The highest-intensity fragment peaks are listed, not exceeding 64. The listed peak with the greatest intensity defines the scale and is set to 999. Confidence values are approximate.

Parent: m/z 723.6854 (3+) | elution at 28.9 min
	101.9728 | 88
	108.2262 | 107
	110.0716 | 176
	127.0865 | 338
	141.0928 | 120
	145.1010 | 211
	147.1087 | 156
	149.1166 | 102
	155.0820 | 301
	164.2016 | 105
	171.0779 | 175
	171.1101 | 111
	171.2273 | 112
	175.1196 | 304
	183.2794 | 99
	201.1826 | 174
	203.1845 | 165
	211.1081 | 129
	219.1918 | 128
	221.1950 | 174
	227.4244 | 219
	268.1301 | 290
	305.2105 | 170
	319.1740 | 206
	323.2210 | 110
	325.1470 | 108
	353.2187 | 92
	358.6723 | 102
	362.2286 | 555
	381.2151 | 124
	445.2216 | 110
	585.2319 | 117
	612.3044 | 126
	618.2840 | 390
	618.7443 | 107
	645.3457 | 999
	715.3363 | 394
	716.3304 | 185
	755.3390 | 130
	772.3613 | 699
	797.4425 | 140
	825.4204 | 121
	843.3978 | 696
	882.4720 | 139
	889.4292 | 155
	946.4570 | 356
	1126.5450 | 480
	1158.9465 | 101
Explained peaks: GP-CO internal 127.09, GP internal 155.08, P(ox)G internal 171.08, y1 175.12, PP(ox) internal 211.11, P(ox)GP internal 268.13, cleaved tag 305.21, y3 319.17, b1 362.23, PP(ox)GL internal 381.22, P(ox)P(ox)GPM(ox)G internal 585.23, y13 2+ 612.30, y6 618.28, b4 645.35, y7 715.34, y8-NH3 755.34, y8 772.36, y9 843.40, b6 889.43, b7 946.46, y12 1126.55
Best match: (itraq8)-GP(ox)P(ox)GPM(ox)GPP(ox)GLAGPP(ox)GESGR (confidence 40%); else (itraq8)-GP(ox)P(ox)GP(ox)MGPP(ox)GLAGPP(ox)GESGR (confidence 30%); else something unlisted (confidence 30%)
Too few site-determining ions to place the modification firmly.

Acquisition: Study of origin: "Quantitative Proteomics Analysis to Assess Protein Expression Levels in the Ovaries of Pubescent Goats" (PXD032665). This sample is of Capra hircus origin. Ovarian proteins extracted, trypsin digested, iTRAQ labelled and pooled; Easy-nLC 1200 C18 nano-LC (60 min gradient) coupled to Orbitrap Exploris 480, nano-ESI positive, data-dependent acquisition with HCD. Recorded for this sample: strain: Anhui white goat; material: ovary; itraq mix: prepubertal and pubertal ovaries. Proteins were digested with trypsin.